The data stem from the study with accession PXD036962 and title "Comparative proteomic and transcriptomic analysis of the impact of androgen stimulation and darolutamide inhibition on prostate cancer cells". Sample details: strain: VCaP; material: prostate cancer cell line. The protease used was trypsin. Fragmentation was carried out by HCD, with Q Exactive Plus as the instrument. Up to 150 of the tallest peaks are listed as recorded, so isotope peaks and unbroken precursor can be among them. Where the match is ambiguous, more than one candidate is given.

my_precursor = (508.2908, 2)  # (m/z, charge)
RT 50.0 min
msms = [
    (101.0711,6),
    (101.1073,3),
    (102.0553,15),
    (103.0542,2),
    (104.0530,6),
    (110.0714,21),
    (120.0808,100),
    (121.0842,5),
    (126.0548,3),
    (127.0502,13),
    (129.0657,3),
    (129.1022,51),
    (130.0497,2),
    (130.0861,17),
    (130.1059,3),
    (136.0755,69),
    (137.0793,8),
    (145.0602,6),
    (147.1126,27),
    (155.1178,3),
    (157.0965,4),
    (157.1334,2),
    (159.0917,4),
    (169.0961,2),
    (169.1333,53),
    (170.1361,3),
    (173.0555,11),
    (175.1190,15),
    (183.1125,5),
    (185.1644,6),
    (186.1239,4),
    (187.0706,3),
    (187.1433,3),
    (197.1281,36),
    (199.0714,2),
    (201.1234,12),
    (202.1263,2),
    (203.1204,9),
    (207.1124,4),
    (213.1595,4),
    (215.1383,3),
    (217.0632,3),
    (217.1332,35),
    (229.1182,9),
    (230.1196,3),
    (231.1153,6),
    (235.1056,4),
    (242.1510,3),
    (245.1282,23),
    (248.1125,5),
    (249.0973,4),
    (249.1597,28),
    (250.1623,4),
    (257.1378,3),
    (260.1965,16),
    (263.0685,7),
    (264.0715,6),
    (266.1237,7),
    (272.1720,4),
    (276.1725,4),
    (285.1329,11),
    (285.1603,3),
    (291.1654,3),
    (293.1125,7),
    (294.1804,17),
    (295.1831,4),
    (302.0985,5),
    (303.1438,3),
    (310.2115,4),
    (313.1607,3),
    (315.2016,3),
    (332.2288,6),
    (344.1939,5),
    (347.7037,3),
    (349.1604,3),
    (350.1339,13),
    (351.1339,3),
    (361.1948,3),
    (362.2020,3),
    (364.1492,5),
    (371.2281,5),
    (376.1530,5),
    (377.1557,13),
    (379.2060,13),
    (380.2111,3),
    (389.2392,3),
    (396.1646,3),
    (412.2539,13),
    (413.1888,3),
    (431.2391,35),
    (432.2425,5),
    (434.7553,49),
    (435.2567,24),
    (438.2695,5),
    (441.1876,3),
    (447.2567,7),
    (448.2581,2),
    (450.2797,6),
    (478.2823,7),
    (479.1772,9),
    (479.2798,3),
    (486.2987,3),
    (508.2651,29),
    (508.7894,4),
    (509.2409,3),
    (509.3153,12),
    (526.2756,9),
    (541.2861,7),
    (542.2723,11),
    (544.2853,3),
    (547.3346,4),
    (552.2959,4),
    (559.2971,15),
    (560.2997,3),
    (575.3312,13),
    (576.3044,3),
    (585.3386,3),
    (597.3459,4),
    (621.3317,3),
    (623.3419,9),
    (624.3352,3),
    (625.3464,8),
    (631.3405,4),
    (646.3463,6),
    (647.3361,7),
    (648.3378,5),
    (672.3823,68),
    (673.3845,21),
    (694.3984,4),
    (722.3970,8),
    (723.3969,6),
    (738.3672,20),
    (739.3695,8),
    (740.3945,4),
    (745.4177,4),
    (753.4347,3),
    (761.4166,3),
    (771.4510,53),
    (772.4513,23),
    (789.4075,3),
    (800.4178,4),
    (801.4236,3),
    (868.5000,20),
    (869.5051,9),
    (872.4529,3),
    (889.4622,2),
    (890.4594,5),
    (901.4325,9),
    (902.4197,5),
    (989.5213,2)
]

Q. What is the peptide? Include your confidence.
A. FPVIQHFK
Assignment confidence: 0.99

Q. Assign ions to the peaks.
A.
120.0808 imm. F
672.3823 y(5)
169.1333 internal PV-CO
771.4510 y(6)
129.1022 y(1)-H2O
434.7553 y(7) 2+
197.1281 internal PV
217.1332 a(2)
431.2391 y(3)
147.1126 y(1)
435.2567 y(7) 2+ 13C
772.4513 y(6) 13C
245.1282 b(2)
673.3845 y(5) 13C
110.0714 imm. H
868.5000 y(7)
130.0861 y(1)-NH3
294.1804 y(2)
559.2971 y(4)
575.3312 internal PVIQH
379.2060 internal IQH
285.1329 internal HF
542.2723 y(4)-NH3
526.2756 internal IQHF
869.5051 y(7) 13C
722.3970 b(6)
541.2861 y(4)-H2O
266.1237 internal QH
101.0711 imm. Q
185.1644 internal VI-CO
723.3969 b(6) 13C
432.2425 y(3) 13C
344.1939 b(3)
121.0842 imm. F 13C
438.2695 internal PVIQ
295.1831 y(2) 13C
310.2115 internal PVI
276.1725 y(2)-H2O
213.1595 internal VI
694.3984 a(6)
380.2111 internal IQH 13C
560.2997 y(4) 13C
101.1073 imm. K
242.1510 internal IQ
130.1059 y(1)-H2O 13C
170.1361 internal PV-CO 13C
257.1378 internal HF-CO
585.3386 b(5)
Further peaks fit a co-eluting peptide: LYDAYELK (2+, m/z 507.76): y(2) 260.1965, y(3) 389.2392, y(5) 623.3419, y(6) 738.3672, y(7) 901.4325